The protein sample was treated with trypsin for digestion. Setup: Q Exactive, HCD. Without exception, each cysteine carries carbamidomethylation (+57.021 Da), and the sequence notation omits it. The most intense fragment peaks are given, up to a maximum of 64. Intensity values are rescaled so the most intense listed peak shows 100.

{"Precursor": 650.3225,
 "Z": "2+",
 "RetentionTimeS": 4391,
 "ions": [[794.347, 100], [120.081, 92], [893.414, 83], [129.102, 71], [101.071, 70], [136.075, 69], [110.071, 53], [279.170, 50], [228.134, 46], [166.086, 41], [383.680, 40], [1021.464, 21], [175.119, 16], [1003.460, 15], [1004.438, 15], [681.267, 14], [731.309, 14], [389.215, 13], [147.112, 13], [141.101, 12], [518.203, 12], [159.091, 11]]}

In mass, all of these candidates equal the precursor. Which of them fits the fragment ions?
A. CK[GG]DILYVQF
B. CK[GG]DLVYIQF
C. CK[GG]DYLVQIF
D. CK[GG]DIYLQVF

CK[GG]DYLVQIF, option C. For the b and y ions, the match counts are 2 for A, 3 for B, 7 for C and 3 for D.

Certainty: 99%
What each peak is:
101.071  Q immonium
120.081  F immonium
136.075  Y immonium
166.086  y1
228.134  int VQ
279.170  y2
389.215  y3-H2O
518.203  b3
681.267  b4
794.347  b5
893.414  b6
1003.460  b7-H2O
1004.438  b7-NH3
1021.464  b7